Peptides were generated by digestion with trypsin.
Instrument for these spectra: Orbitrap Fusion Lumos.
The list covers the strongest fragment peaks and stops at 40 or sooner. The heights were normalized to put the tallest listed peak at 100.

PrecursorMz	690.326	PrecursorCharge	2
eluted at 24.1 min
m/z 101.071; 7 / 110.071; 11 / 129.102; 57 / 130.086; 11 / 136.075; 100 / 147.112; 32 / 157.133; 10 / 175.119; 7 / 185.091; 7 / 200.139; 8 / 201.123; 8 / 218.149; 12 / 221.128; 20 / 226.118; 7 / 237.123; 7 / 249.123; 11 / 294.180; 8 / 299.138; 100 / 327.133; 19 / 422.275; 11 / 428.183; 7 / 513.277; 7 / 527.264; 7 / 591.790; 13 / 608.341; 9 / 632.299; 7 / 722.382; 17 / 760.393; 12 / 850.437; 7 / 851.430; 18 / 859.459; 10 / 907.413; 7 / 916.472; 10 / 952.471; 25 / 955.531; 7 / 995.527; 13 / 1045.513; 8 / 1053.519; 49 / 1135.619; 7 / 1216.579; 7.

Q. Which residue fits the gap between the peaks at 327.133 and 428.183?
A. The match is threonine (T): gap 101.050, residue mass 101.048.

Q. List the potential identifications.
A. YYTTENADKFK, firm

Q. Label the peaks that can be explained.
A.
147.112,y1
294.180,y2
422.275,y3
608.341,y5
722.382,y6
851.430,y7
952.471,y8
1053.519,y9
527.264,y9++
1216.579,y10
327.133,b2
428.183,b3
129.102,y1-H2O
130.086,y1-NH3
299.138,a2
136.075,imm(Y)

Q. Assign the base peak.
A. The ion at m/z 299.138 is a2, corresponding to the first 2 residues (YY), charge 1+, minus CO.

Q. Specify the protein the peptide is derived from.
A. Glutamate racemase (murI, A0A2A6EG69), residues 251 to 261.